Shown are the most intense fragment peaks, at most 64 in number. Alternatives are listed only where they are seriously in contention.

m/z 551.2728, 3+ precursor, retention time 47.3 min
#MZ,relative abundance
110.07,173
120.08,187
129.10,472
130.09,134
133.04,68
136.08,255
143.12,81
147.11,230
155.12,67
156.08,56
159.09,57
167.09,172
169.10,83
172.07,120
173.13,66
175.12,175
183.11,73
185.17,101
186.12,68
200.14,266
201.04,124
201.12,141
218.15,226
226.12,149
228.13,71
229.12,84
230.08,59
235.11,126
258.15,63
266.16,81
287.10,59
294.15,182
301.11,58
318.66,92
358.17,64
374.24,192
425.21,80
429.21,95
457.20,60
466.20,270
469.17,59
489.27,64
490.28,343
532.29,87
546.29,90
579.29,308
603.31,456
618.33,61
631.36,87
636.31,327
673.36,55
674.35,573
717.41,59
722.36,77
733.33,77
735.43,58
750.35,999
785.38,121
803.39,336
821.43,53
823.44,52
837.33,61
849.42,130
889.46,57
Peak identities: 147.11: y1 +K; 218.15: y2 +A; 374.24: y4 +GV; 546.29: y6 +GD; 603.31: y7 +G; 674.35: y8 +A; 803.39: y9 +E; 294.15: b2 +[+57.0215]-HV; 466.20: b4 +GD; 579.29: b5 +L; 636.31: b6 +G; 318.66: b6++; 750.35: b7 +N; 849.42: b8 +V; 425.21: b8++; 129.10: y1-H2O; 130.09: y1-NH3; 200.14: y2-H2O; 201.12: y2-NH3; 785.38: y9-H2O; 733.33: b7-NH3; 167.09: a1; 266.16: a2; 722.36: a7; 172.07: internal-GN; 228.13: internal-GVA; 229.12: internal-DL; 230.08: internal-GGD; 287.10: internal-GGDG; 301.11: internal-AGGD; 110.07: imm. H
Proposed peptides:
1) [+57.0215]-HVGDLGNVEAGGDGVAK, probability 0.35
2) H[+57.0215]VGDLGNVEAGGDGVAK, probability 0.35

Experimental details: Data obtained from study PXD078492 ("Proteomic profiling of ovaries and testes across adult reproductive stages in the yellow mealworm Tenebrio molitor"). Source species: Tenebrio molitor. Experimental condition: material: ovary; time: 1 days post-eclosion. Proteins were subjected to digestion with trypsin. The instrument was Q Exactive HF, and the fragmentation method was HCD.